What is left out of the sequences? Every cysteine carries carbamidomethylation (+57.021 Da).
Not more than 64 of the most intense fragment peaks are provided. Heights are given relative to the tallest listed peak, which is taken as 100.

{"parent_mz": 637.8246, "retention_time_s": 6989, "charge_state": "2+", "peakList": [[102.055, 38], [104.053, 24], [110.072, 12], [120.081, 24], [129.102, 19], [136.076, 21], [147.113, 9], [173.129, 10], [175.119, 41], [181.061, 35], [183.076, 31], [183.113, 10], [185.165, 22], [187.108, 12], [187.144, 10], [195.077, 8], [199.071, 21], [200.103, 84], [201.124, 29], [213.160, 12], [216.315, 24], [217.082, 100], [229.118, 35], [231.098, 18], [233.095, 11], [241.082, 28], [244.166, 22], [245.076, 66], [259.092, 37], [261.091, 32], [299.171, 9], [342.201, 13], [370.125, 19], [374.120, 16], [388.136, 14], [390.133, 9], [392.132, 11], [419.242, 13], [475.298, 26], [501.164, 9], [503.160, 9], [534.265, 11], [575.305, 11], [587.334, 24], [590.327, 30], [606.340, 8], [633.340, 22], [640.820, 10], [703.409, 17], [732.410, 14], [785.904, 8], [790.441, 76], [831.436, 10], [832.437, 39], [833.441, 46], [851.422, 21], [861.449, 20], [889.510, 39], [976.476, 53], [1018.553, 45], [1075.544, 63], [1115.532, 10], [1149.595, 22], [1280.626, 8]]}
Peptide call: AQVDEVVDIMR
Assignment confidence: 0.99
Monoisotopic mass: 1273.6336 Da | Explained intensity: 26% | Cleavages seen: 8 of 10 | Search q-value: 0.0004 | Observed mass: 1273.635 Da
What each peak is: y1 = 175.119, y3 = 419.242, y4 = 534.265, y5 = 633.340, y6 = 732.410, y7 = 861.449, y8 = 976.476, y9 = 1075.544, b2 = 200.103, b3 = 299.171, b2-NH3 = 183.076, immonium E = 102.055, immonium M = 104.053

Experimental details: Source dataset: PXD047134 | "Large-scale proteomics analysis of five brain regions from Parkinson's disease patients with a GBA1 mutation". Organism: Homo sapiens. The proteins had been digested by trypsin. For these measurements the instrument was Q Exactive HF and fragmentation was done by HCD.